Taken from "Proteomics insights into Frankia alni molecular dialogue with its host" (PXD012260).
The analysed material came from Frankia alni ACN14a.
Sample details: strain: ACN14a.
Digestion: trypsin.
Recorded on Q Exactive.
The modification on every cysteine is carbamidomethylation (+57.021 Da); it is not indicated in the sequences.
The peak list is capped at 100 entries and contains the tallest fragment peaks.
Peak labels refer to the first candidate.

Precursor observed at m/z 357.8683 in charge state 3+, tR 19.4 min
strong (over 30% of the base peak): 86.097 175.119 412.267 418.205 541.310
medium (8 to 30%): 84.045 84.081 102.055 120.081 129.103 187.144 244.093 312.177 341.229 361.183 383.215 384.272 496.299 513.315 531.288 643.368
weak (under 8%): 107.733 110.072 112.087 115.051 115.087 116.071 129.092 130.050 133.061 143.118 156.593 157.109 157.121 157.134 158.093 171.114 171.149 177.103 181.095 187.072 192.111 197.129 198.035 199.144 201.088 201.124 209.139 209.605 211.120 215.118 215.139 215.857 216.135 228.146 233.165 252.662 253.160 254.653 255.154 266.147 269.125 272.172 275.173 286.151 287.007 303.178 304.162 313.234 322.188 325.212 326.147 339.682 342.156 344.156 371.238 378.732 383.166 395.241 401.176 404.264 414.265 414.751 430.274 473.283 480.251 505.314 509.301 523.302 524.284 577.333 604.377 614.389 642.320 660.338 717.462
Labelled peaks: 86.097 is imm. L/I; 418.205 is y4; 541.310 is b5; 175.119 is y1; 412.267 is b4; 513.315 is a5; 102.055 is imm. E; 341.229 is b3; 531.288 is y5; 361.183 is y3; 84.045 is imm. E-H2O; 384.272 is a4; 244.093 is internal-GGE; 313.234 is a3; 401.176 is y4-NH3; 158.093 is y1-NH3; 304.162 is y2; 115.051 is internal-GG; 201.088 is internal-AE; 642.320 is y6-H2O; 171.114 is internal-LG; 181.095 is y3++; 112.087 is imm. R-NH3; 266.147 is y5++; 228.146 is b2; 143.118 is internal-LG-CO; 395.241 is b4-NH3; 157.109 is y1-H2O; 209.605 is y4++; 286.151 is y2-H2O; 660.338 is y6; 187.072 is internal-GE; 524.284 is b5-NH3; 211.120 is b2-NH3; 523.302 is b5-H2O; 344.156 is y3-NH3
Interpretation: RAIAELGGER
Confidence: almost certain, 99%
Bond coverage: 8 of 9
Source protein: Transketolase (TK) (tktB, Q0RP63)